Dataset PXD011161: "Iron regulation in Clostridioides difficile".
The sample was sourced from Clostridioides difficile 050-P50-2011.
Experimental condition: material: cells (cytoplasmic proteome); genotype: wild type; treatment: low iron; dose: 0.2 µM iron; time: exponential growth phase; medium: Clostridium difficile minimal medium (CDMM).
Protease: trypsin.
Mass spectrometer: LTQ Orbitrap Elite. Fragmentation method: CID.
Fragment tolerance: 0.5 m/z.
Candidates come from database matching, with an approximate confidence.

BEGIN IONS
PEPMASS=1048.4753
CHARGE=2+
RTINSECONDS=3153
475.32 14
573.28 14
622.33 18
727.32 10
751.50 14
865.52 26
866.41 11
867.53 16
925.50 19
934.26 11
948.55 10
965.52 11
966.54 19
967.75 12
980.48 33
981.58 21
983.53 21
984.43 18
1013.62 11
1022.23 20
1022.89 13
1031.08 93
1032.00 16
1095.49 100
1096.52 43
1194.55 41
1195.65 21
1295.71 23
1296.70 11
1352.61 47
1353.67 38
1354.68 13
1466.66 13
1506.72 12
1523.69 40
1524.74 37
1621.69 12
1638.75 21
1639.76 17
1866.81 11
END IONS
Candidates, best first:
1. TQDLDGNGTVDDNEFNLTK (confidence 99%)
Molecular formula: C86H134N24O37
Precursor mass error: +0.9 ppm
Intensity explained: 73%
Backbone bonds with an ion: 13 of 18
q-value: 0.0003
Observed mass: 2094.936 Da
Order not shown by the fragments: T1-Q2, D3-L4, N16-K19
Peak assignments:
y9	1095.49
y12	1352.61
y9 isotope	1096.52
y10	1194.55
y14	1523.69
y12 isotope	1353.67
y14 isotope	1524.74
y8	980.48
y7	865.52
y11	1295.71
y15	1638.75
y10 isotope	1195.65
y8 isotope	981.58
b10-18	983.53
y5	622.33
y15 isotope	1639.76
y16-18^2	867.53
y4	475.32
b5	573.28
y6	751.50
y13	1466.66
b15	1621.69
y14-17	1506.72
y17^2	934.26
y11 isotope	1296.70
y7 isotope	866.41
y17	1866.81
b7-17	727.32